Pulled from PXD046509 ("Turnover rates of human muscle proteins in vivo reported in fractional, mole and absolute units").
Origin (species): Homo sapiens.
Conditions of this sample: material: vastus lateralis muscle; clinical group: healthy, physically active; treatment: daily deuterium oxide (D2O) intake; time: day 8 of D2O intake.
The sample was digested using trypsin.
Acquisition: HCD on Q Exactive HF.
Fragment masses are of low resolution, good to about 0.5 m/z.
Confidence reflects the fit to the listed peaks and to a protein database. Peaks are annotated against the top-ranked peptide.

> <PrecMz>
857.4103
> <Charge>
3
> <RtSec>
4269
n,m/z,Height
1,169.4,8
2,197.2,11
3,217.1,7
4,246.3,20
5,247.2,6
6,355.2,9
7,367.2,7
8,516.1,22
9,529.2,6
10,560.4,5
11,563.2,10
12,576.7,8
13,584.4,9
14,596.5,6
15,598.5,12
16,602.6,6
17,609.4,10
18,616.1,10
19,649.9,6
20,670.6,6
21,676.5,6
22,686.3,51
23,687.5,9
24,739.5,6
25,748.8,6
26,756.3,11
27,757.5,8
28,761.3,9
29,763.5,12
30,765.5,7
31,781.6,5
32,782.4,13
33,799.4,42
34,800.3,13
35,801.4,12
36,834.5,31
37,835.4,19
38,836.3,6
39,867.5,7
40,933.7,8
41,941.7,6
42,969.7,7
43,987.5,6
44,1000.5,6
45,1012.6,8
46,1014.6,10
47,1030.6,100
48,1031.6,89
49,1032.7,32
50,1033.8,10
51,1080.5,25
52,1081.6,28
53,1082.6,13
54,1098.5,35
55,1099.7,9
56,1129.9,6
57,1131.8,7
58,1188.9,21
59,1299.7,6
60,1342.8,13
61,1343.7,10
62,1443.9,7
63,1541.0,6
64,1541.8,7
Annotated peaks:
246.3: y2
516.1: y10++
598.5: b10++
676.5: y6
686.3: b5
756.3: y21+++
763.5: y7
781.6: b6-H2O
782.4: b6-NH3
799.4: b6
800.3: b6 M+1
834.5: y8
835.4: y8 M+1
933.7: y9
1012.6: y10-H2O
1030.6: y10
1080.5: b9-H2O
1081.6: b9-NH3
1082.6: b9-NH3 M+1
1098.5: b9
1342.8: b11
1343.7: b11 M+1
1541.8: y15-H2O
Best candidate: [Carbamyl]-FNDEHIPDSPFVVPVASLSDDAR (moderate)